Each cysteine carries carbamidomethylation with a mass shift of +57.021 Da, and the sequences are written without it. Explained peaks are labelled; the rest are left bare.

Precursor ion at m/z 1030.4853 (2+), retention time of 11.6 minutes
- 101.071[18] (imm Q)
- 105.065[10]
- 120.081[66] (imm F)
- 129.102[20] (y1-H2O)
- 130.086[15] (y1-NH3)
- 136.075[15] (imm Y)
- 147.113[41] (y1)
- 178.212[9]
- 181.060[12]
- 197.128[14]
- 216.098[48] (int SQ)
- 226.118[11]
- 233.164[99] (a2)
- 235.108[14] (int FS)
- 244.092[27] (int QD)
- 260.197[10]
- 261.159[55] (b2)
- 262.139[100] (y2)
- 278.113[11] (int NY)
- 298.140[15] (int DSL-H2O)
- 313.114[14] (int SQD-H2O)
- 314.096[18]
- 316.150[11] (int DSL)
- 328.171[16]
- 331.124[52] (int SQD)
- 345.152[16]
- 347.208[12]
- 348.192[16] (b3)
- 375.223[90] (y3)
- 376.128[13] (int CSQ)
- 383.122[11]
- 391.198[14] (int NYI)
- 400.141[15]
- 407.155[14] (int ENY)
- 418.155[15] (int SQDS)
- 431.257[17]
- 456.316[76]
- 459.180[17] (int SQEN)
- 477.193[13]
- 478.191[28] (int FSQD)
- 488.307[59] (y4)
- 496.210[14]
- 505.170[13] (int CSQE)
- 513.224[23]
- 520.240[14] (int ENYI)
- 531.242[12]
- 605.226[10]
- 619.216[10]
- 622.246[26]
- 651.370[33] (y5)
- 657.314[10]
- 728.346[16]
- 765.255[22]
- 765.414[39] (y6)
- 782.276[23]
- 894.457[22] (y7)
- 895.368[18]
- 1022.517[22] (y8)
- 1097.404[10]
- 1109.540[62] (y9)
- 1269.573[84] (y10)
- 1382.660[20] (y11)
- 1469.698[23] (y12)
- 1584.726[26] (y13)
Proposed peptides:
* IFSQDSLCSQENYIIDK | 0.99
Modifications: only the fixed ones
Chemical formula: C89H138N22O32S
Explained intensity: 73%
Residues the ladder does not order: I1-F2

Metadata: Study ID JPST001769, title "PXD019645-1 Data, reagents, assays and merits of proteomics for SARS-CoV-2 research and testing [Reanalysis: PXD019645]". Enzyme used for proteolysis: trypsin. These spectra were measured on Orbitrap Fusion Lumos.